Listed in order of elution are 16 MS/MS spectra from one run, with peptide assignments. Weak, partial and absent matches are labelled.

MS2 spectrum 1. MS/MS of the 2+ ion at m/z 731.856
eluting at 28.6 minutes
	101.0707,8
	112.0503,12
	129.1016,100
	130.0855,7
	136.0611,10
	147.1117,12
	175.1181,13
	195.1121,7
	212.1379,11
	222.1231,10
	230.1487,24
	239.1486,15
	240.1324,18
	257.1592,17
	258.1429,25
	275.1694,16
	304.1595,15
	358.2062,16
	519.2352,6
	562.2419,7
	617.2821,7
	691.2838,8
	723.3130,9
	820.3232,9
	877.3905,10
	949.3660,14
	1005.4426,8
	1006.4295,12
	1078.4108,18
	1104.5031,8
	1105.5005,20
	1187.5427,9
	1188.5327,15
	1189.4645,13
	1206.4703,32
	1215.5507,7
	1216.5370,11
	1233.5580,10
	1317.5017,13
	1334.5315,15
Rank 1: TKQVEKN(deam)DEDQK (95%)
Calculated monoisotopic mass: 1461.6947 Da
Matched intensity: 56%
Neutral mass: 1461.697 Da
Residues the ladder does not order: T1-K2, K6-D8, E9-D10
Fragment matches: y1 (147.1117) | y2 (275.1694) | y4 (519.2352) | y7 (877.3905) | y8 (1006.4295) | y9 (1105.5005) | y10 (1233.5580) | y10(2+) (617.2821) | b2 (230.1487) | b3 (358.2062) | b10 (1188.5327) | y1-H2O (129.1016) | y1-NH3 (130.0855) | y2-H2O (257.1592) | y2-NH3 (258.1429) | y10-H2O (1215.5507) | y10-NH3 (1216.5370) | b2-H2O (212.1379) | imm Q (101.0707)

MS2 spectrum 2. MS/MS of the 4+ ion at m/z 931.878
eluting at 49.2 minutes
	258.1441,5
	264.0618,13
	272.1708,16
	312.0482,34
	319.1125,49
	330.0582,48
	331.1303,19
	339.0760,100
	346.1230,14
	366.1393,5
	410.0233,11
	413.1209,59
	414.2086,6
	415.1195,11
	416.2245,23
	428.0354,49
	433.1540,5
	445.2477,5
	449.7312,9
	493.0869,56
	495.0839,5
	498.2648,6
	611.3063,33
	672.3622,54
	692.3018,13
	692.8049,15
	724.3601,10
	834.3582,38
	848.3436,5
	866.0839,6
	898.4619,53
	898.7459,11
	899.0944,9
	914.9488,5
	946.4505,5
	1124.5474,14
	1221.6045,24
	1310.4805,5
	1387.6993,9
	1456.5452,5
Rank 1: SEESNGKDSSC(cam)QTSNSTEKT(ph)PS(ph)PPEPEPAGTAQK isolated at M+2 (10%); or SEESNGKDS(ph)SC(cam)QTSNSTEKTPS(ph)PPEPEPAGTAQK isolated at M+2 (5%); or SEESNGKDSS(ph)C(cam)QTSNSTEKTPS(ph)PPEPEPAGTAQK isolated at M+2 (5%); or SEESNGKDSSC(cam)QTS(ph)NSTEKTPS(ph)PPEPEPAGTAQK isolated at M+2 (5%)
Too few site-determining ions to place the modification firmly.
Neutral mass: 3723.483 Da (M+2 peak)
Fragment matches (top candidate): y7 (672.3622) | y9 (898.4619) | y9(2+) (449.7312) | y11 (1124.5474) | y12 (1221.6045) | y12(2+) (611.3063) | b3 (346.1230) | b4 (433.1540) | y2-NH3 (258.1441)

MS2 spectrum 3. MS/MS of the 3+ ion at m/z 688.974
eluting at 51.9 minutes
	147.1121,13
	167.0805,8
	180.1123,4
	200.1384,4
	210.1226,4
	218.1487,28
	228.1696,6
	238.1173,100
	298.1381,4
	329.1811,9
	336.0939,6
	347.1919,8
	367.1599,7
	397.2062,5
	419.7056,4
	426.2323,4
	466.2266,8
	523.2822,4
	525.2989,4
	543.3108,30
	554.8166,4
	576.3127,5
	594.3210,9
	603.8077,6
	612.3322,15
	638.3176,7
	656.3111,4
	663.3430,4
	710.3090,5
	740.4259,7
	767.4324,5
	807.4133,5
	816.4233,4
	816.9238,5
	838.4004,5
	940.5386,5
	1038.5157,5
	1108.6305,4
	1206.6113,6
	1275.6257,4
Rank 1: S(ph)PAEVKS(ph)PATVKS(ph)PVEAK (95%)
Calculated monoisotopic mass: 2063.8983 Da
Matched intensity: 90%
Neutral mass: 2063.900 Da
Residues the ladder does not order: S1-A3, E4-S7, P8-A9, T10-V11, P14-V15
Fragment matches: y1 (147.1121) | y2 (218.1487) | y3 (347.1919) | y5 (543.3108) | y6 (710.3090) | y7 (838.4004) | y7(2+) (419.7056) | y9 (1038.5157) | y11 (1206.6113) | y11(2+) (603.8077) | b3 (336.0939) | y2-H2O (200.1384) | y3-H2O (329.1811) | y5-H2O (525.2989) | y6-H3PO4 (612.3322) | y7-H3PO4 (740.4259) | y9-H3PO4 (940.5386) | y11-H3PO4 (1108.6305) | y11-H3PO4(2+) (554.8166) | y12-H3PO4 (1275.6257) | y12-H3PO4(2+) (638.3176) | y15-H3PO4(2+) (816.4233) | b2-H3PO4 (167.0805) | b3-H3PO4 (238.1173) | b4-H3PO4 (367.1599) | b5-H3PO4 (466.2266) | b6-H3PO4 (594.3210) | precursor-H3PO4(3+) (656.3111) | VK internal (228.1696) | PAE internal (298.1381) | PAEV internal (397.2062) | y15-H3PO4(2+) 13C (816.9238)

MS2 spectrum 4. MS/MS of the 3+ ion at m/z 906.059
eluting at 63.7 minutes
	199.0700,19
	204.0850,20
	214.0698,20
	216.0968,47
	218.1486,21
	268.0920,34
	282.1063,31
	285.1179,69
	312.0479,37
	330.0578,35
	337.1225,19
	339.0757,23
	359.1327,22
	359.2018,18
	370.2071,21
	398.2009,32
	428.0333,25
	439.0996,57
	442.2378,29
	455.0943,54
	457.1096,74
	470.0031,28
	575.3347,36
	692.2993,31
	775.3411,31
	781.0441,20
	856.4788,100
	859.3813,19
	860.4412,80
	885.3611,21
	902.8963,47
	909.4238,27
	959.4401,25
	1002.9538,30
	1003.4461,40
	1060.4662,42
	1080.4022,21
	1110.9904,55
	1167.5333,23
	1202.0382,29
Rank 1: SQS(ph)LTN(deam)SLSTSDTSHRGTPSEDEAK (90%)
Calculated monoisotopic mass: 2715.1509 Da
Matched intensity: 35%
Neutral mass: 2715.155 Da
Residues the ladder does not order: S1-Q2, T10-T18, P19-E23, A24-K25
Fragment matches: y2 (218.1486) | y7 (775.3411) | y16(2+) (859.3813) | y17(2+) (902.8963) | y18(2+) (959.4401) | y19(2+) (1002.9538) | y20(2+) (1060.4662) | y21(2+) (1110.9904) | y22(2+) (1167.5333) | b2 (216.0968) | y23-H3PO4(2+) (1202.0382) | b2-NH3 (199.0700) | b3-H3PO4 (285.1179) | b4-H3PO4 (398.2009)

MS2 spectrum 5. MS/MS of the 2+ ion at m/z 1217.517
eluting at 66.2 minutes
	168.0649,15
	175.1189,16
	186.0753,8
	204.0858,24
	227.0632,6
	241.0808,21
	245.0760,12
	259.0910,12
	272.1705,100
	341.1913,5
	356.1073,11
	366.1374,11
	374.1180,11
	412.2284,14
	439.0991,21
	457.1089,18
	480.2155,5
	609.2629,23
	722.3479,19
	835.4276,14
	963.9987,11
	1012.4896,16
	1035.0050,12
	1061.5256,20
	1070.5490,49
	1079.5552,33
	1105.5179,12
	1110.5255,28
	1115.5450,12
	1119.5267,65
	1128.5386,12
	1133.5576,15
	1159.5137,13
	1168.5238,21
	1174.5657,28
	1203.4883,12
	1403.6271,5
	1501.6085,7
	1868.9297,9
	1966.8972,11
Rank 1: VDHGAEIITQS(ph)PS(ph)RSSVAS(ph)PR (40%); or VDHGAEIITQS(ph)PSRS(ph)SVAS(ph)PR (25%); or VDHGAEIITQS(ph)PSRSS(ph)VAS(ph)PR (15%)
Too few site-determining ions to place the modification firmly.
Neutral mass: 2433.019 Da
Fragment matches (top candidate): y1 (175.1189) | y2 (272.1705) | y10 (1203.4883) | b5 (480.2155) | b6 (609.2629) | b7 (722.3479) | b8 (835.4276) | y3-H3PO4 (341.1913) | y4-H3PO4 (412.2284) | y10-H3PO4 (1105.5179) | y13-H3PO4 (1501.6085) | b11-H3PO4 (1133.5576) | precursor-H3PO4(2+) (1168.5238)

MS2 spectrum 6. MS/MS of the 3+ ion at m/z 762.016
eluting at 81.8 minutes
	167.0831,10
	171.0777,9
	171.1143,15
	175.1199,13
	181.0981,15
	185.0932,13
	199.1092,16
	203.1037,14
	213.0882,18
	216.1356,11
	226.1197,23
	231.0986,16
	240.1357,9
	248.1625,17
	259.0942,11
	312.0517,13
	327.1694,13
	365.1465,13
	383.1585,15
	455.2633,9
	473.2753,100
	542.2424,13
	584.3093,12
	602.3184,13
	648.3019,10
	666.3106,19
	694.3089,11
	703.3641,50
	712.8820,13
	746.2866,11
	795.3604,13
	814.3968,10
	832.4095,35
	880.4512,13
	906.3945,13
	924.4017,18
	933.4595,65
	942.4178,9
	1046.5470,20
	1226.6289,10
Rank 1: ETST(ph)PSVQEPTLTETEPQTK isolated at M+1 (30%); or ETSTPS(ph)VQEPTLTETEPQTK isolated at M+1 (20%); or ETSTPSVQEPT(ph)LTETEPQTK isolated at M+1 (15%); or ETS(ph)TPSVQEPTLTETEPQTK isolated at M+1 (15%)
Too few site-determining ions to place the modification firmly.
Neutral mass: 2283.026 Da (M+1 peak)
Fragment matches (top candidate): y2 (248.1625) | y4 (473.2753) | y5 (602.3184) | y6 (703.3641) | y7 (832.4095) | y8 (933.4595) | y9 (1046.5470) | b2 (231.0986) | y4-H2O (455.2633) | y5-H2O (584.3093) | y7-H2O (814.3968) | y11-H2O (1226.6289) | b2-H2O (213.0882) | a2 (203.1037) | PS-H2O internal (167.0831) | PT-CO internal (171.1143) | PT-H2O internal (181.0981) | PS internal (185.0932) | PT internal (199.1092) | PQ internal (226.1197) | PQT internal (327.1694)

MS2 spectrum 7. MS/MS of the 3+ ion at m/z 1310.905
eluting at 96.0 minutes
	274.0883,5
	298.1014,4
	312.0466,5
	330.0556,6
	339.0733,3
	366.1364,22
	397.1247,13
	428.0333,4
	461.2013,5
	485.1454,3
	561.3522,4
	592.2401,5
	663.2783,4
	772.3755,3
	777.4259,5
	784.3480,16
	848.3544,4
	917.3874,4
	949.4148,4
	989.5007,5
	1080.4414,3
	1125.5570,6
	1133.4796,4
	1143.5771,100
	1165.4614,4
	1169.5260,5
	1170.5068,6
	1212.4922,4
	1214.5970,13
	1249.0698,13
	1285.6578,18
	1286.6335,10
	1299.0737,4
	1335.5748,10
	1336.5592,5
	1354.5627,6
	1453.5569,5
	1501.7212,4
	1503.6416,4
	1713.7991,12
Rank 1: ALEM(ox)MAGQTTDAVPSKESEGS(ph)PDTDAAPGPDTDVTLTK isolated at M+1 (50%); or ALEM(ox)MAGQTTDAVPS(ph)KESEGSPDTDAAPGPDTDVTLTK isolated at M+1 (20%); or ALEM(ox)MAGQTTDAVPSKES(ph)EGSPDTDAAPGPDTDVTLTK isolated at M+1 (20%)
Too few site-determining ions to place the modification firmly.
Neutral mass: 3929.693 Da (M+1 peak)
Fragment matches (top candidate): y5 (561.3522) | y7 (777.4259) | y9 (989.5007) | y11 (1143.5771) | y13 (1285.6578) | y15 (1501.7212) | y17 (1713.7991) | b4 (461.2013) | b5 (592.2401) | b6 (663.2783) | b8 (848.3544) | b13 (1335.5748) | y11-H2O (1125.5570) | y25-H3PO4(2+) (1249.0698)

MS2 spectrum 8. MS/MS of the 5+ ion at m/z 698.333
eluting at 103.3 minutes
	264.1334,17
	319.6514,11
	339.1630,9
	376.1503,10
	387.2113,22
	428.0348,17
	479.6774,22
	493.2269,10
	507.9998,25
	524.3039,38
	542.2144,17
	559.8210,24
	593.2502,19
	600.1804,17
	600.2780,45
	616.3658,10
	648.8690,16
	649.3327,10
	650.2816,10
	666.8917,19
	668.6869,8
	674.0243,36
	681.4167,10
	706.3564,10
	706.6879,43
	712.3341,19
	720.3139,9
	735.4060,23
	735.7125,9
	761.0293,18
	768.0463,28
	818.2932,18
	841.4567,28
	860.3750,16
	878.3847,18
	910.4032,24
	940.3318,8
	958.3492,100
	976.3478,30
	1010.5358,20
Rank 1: T(ph)PSPPEEASPLPS(ph)PTASPN(deam)HTLAPASPAPVRPR (40%); or TPS(ph)PPEEASPLPSPTAS(ph)PNHTLAPASPAPVRPR isolated at M+1 (15%); or TPS(ph)PPEEASPLPS(ph)PTASPNHTLAPASPAPVRPR isolated at M+1 (10%); or T(ph)PSPPEEASPLPSPTAS(ph)PNHTLAPASPAPVRPR isolated at M+1 (5%)
Neutral mass: 3486.629 Da
Fragment matches (top candidate): y10(2+) (524.3039) | y11(2+) (559.8210) | y12(2+) (616.3658) | y13(2+) (666.8917) | y14(2+) (735.4060) | y16(2+) (841.4567) | y22(3+) (768.0463) | b7 (818.2932) | b9 (976.3478) | y20-H2O(2+) (1010.5358) | b7-H3PO4 (720.3139) | b9-H3PO4 (878.3847) | b9-H2O (958.3492)

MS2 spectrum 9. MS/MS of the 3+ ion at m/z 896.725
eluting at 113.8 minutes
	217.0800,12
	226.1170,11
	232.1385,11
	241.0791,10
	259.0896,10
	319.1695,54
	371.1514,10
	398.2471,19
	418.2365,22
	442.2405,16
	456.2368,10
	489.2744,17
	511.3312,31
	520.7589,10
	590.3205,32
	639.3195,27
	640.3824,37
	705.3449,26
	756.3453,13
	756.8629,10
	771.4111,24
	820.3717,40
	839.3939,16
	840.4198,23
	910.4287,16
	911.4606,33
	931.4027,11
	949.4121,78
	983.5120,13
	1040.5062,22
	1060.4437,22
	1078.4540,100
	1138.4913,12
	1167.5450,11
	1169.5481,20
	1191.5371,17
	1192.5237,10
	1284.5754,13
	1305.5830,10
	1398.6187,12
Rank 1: RQILEMS(ph)AEEDNLEEDDTAVSGR isolated at M+1 (99%)
Calculated monoisotopic mass: 2686.1429 Da
Matched intensity: 76%
Neutral mass: 2687.153 Da (M+1 peak)
Residues the ladder does not order: R1-I3, E5-M6, S7-E9, E10-D11, G22-R23
Fragment matches: y2 (232.1385) | y3 (319.1695) | y4 (418.2365) | y5 (489.2744) | y6 (590.3205) | y7 (705.3449) | y8 (820.3717) | y9 (949.4121) | y10 (1078.4540) | y11 (1191.5371) | y12 (1305.5830) | b3 (398.2471) | b4 (511.3312) | b6 (771.4111) | b9 (1138.4913) | y9-H2O (931.4027) | y10-H2O (1060.4437) | b8-H3PO4 (911.4606) | b8-H3PO4(2+) (456.2368) | b9-H3PO4 (1040.5062) | b9-H3PO4(2+) (520.7589) | b10-H3PO4 (1169.5481) | b11-H3PO4 (1284.5754) | b12-H3PO4 (1398.6187) | DT internal (217.0800) | EE-H2O internal (241.0791) | EE internal (259.0896)

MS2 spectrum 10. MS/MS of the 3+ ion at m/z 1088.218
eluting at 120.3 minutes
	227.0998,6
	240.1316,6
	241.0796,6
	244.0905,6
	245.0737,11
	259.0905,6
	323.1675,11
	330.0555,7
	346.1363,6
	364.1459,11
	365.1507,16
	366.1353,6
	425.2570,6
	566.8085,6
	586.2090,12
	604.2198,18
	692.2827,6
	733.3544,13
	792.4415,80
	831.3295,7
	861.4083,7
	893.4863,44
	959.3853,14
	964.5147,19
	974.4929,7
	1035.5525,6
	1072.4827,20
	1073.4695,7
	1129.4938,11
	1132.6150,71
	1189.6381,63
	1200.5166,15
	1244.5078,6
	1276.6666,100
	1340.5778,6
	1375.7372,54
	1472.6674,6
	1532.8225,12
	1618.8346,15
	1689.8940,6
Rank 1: AHSS(ph)PASLQLGAGTLTASGVVSGPAATPAAQHLR isolated at M+1 (70%); or AHS(ph)SPASLQLGAGTLTASGVVSGPAATPAAQHLR isolated at M+1 (15%); or AHSSPAS(ph)LQLGAGTLTASGVVSGPAATPAAQHLR isolated at M+1 (5%)
Too few site-determining ions to place the modification firmly.
Neutral mass: 3261.632 Da (M+1 peak)
Fragment matches (top candidate): y3 (425.2570) | y7 (792.4415) | y8 (893.4863) | y9 (964.5147) | y10 (1035.5525) | y11 (1132.6150) | y11(2+) (566.8085) | y12 (1189.6381) | y13 (1276.6666) | y14 (1375.7372) | y17 (1618.8346) | y18 (1689.8940) | b8 (831.3295) | b9 (959.3853) | b10 (1072.4827) | b11 (1129.4938) | b12 (1200.5166) | b4-H3PO4 (365.1507) | b8-H3PO4 (733.3544) | b9-H3PO4 (861.4083) | b10-H3PO4 (974.4929) | b14-H2O (1340.5778) | PAA internal (240.1316)

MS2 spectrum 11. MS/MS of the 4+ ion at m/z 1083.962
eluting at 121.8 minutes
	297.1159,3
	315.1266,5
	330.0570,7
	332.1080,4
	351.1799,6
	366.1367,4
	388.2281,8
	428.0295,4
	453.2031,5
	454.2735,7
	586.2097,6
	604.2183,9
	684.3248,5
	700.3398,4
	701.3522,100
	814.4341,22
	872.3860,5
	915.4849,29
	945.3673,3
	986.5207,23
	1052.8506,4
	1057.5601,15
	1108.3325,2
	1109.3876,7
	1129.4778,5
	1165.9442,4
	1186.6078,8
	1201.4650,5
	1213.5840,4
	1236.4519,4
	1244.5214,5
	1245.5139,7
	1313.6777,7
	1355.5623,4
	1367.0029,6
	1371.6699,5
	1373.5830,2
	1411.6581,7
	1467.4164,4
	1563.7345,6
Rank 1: HSLDS(ph)DEEDDDEGSSKYDILASEDVEGQEAATLPSEGGVR isolated at M+1 (60%); or HSLDSDEEDDDEGSSKY(ph)DILASEDVEGQEAATLPSEGGVR isolated at M+1 (10%); or HS(ph)LDSDEEDDDEGSSKYDILASEDVEGQEAATLPSEGGVR isolated at M+1 (5%); or HSLDSDEEDDDEGSS(ph)KYDILASEDVEGQEAATLPSEGGVR isolated at M+1 (5%)
Too few site-determining ions to place the modification firmly.
Neutral mass: 4331.819 Da (M+1 peak)
Fragment matches (top candidate): y4 (388.2281) | y7 (701.3522) | y7(2+) (351.1799) | y8 (814.4341) | y9 (915.4849) | y10 (986.5207) | y11 (1057.5601) | y12 (1186.6078) | y14 (1371.6699) | b4 (453.2031) | b9 (1108.3325) | b12 (1467.4164) | b18(2+) (1052.8506) | b19(2+) (1109.3876) | b20(2+) (1165.9442) | b21(2+) (1201.4650) | b24(2+) (1367.0029) | y7-NH3 (684.3248) | b22-NH3(2+) (1236.4519) | EGQ-H2O internal (297.1159) | EGQ internal (315.1266) | SED internal (332.1080)

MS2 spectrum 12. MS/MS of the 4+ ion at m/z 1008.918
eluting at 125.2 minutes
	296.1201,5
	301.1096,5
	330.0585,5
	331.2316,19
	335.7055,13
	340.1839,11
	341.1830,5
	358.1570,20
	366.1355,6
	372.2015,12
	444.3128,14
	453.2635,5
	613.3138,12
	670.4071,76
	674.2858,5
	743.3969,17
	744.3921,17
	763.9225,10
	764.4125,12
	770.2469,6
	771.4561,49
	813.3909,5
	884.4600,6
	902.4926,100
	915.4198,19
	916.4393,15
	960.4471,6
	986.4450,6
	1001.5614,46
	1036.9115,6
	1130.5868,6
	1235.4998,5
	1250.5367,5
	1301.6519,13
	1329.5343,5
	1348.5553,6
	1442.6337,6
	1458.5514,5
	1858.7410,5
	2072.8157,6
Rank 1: IDEPDTPYHNM(ox)IGDDEDVC(cam)SDS(ph)EGNEVMTPEILAK isolated at M+1 (35%); or IDEPDTPYHNM(ox)IGDDEDVC(cam)S(ph)DSEGNEVMTPEILAK isolated at M+1 (35%); or IDEP(ox)DTPYHNMIGDDEDVC(cam)S(ph)DSEGNEVMTPEILAK isolated at M+1 (10%); or IDEPDTP(ox)YHNMIGDDEDVC(cam)S(ph)DSEGNEVMTPEILAK isolated at M+1 (10%)
Too few site-determining ions to place the modification firmly.
Neutral mass: 4031.643 Da (M+1 peak)
Fragment matches (top candidate): y3 (331.2316) | y4 (444.3128) | y6 (670.4071) | y6(2+) (335.7055) | y7 (771.4561) | y8 (902.4926) | y9 (1001.5614) | y10 (1130.5868) | y12 (1301.6519) | b3 (358.1570) | b11 (1329.5343) | b16 (1858.7410) | b18 (2072.8157) | b18(2+) (1036.9115) | EGN internal (301.1096) | PEI internal (340.1839) | PEIL internal (453.2635)

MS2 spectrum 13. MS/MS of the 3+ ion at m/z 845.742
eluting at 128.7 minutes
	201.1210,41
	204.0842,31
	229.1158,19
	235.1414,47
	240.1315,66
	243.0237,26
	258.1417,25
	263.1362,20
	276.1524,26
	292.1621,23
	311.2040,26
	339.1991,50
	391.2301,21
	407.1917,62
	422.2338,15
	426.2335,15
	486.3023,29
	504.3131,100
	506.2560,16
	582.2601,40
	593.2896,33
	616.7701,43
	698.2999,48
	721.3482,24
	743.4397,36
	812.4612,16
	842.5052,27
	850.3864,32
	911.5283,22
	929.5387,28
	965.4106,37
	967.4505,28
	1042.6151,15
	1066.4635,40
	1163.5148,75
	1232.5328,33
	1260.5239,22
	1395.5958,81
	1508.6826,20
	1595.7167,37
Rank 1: VYKLPAAVSLYSPT(ph)DEQSVMQ(deam)K (90%)
Calculated monoisotopic mass: 2534.2016 Da
Matched intensity: 78%
Neutral mass: 2534.204 Da
Residues the ladder does not order: V1-Y2, P5-A7, Y11-T14, Q21-K22
Fragment matches: y2 (276.1524) | y3 (407.1917) | y4 (506.2560) | y5 (593.2896) | y6 (721.3482) | y7 (850.3864) | y8 (965.4106) | b2 (263.1362) | b3 (391.2301) | b4 (504.3131) | b7 (743.4397) | b8 (842.5052) | b9 (929.5387) | b10 (1042.6151) | y2-H2O (258.1417) | y11-H3PO4 (1232.5328) | y11-H3PO4(2+) (616.7701) | y12-H3PO4 (1395.5958) | y12-H3PO4(2+) (698.2999) | y13-H3PO4 (1508.6826) | y14-H3PO4 (1595.7167) | y18-H3PO4(2+) (967.4505) | b4-H2O (486.3023) | b9-H2O (911.5283) | a2 (235.1414) | SL internal (201.1210) | PAA internal (240.1315) | YK internal (292.1621) | PAAV internal (339.1991) | PAAVS internal (426.2335)

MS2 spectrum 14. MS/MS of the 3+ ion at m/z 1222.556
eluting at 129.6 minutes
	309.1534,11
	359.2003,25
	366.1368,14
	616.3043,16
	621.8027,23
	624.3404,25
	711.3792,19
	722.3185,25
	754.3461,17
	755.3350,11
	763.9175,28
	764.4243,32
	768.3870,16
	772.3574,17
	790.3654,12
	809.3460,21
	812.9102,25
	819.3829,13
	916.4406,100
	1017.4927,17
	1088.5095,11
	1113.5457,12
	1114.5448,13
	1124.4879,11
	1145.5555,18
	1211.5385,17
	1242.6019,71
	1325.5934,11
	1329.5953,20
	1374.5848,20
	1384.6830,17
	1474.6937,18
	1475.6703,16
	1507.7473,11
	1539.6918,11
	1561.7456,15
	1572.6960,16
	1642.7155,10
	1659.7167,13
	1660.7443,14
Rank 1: SSPGLYNAPVQDS(ph)LQPTAVSPTYSSDISPVS(ph)PSR isolated at M+1 (40%); or SS(ph)PGLYNAPVQDSLQPTAVSPTYSSDISPVS(ph)PSR isolated at M+1 (20%); or SSPGLYNAPVQDSLQPT(ph)AVSPTYSSDISPVS(ph)PSR isolated at M+1 (15%); or S(ph)SPGLYNAPVQDSLQPTAVSPTYSSDISPVS(ph)PSR isolated at M+1 (10%)
Too few site-determining ions to place the modification firmly.
Neutral mass: 3664.646 Da (M+1 peak)
Fragment matches (top candidate): y3 (359.2003) | y6 (722.3185) | y7 (809.3460) | y10 (1124.4879) | y11 (1211.5385) | y12 (1374.5848) | y14 (1572.6960) | y15 (1659.7167) | b8 (790.3654) | b11 (1114.5448) | y6-H3PO4 (624.3404) | y7-H3PO4 (711.3792) | y11-H3PO4 (1113.5457) | y14-H3PO4 (1474.6937) | y15-H3PO4 (1561.7456) | y15-NH3 (1642.7155) | b8-H2O (772.3574) | PGLYNA internal (616.3043)

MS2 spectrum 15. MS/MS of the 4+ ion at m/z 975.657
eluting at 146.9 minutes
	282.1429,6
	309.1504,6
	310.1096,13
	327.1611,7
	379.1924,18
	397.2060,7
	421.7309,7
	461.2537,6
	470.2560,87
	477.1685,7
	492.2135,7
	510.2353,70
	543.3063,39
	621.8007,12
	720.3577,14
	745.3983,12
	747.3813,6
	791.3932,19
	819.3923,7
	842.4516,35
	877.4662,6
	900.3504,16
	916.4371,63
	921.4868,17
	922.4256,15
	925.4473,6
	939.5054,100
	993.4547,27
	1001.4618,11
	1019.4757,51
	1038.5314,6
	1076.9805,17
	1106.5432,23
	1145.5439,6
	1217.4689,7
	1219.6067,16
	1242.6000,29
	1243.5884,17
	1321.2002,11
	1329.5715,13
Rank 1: GHDLSPLASDILTNTS(ph)GS(ph)M(ox)DEGDDY(ph)LPPTTPAVEK (15%); or GHDLSPLASDILTNT(ph)S(ph)GS(ph)M(ox)DEGDDYLPPTTPAVEK (15%); or GHDLSPLASDILT(ph)NTS(ph)GS(ph)M(ox)DEGDDYLPPTTPAVEK (10%); or GHDLSPLASDILTNT(ph)SGS(ph)M(ox)DEGDDY(ph)LPPTTPAVEK (10%)
Too few site-determining ions to place the modification firmly.
Neutral mass: 3898.599 Da
Fragment matches (top candidate): y5 (543.3063) | y7 (745.3983) | y8 (842.4516) | y8(2+) (421.7309) | y9 (939.5054) | y9(2+) (470.2560) | b3 (310.1096) | b7 (720.3577) | b8 (791.3932) | b10 (993.4547) | b11 (1106.5432) | b12 (1219.6067) | y9-H2O (921.4868) | y9-H2O(2+) (461.2537) | b5-H2O (492.2135) | PPTT internal (397.2060)

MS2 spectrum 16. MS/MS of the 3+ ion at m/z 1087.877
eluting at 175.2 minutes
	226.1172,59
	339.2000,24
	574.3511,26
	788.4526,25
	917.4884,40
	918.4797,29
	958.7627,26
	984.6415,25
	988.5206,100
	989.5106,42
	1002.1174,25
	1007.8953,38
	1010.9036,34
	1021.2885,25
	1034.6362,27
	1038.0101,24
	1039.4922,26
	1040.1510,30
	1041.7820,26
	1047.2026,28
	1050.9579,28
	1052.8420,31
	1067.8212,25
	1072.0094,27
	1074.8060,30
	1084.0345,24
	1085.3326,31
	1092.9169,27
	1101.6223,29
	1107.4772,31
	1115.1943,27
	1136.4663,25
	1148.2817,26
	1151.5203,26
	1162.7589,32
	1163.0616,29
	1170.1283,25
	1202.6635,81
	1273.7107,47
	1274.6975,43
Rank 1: LSNVS(ph)SSGSINLLES(ph)PQLATLAEDVTAALAK isolated at M+2 (15%); or LSNVSS(ph)SGSINLLES(ph)PQLATLAEDVTAALAK isolated at M+2 (10%); or LS(ph)NVSSSGSINLLES(ph)PQLATLAEDVTAALAK isolated at M+2 (10%); or LSNVSSS(ph)GSINLLES(ph)PQLATLAEDVTAALAK isolated at M+2 (5%)
Too few site-determining ions to place the modification firmly.
Neutral mass: 3260.609 Da (M+2 peak)
Fragment matches (top candidate): y6 (574.3511) | y8 (788.4526) | y9 (917.4884) | y10 (988.5206) | y11 (1101.6223) | y12 (1202.6635) | y13 (1273.7107) | PQL internal (339.2000)

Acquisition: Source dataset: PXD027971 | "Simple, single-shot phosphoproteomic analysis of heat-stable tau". The study covers Macaca mulatta and Rattus norvegicus. Cleavage enzyme: trypsin. Analysis was carried out on Q Exactive.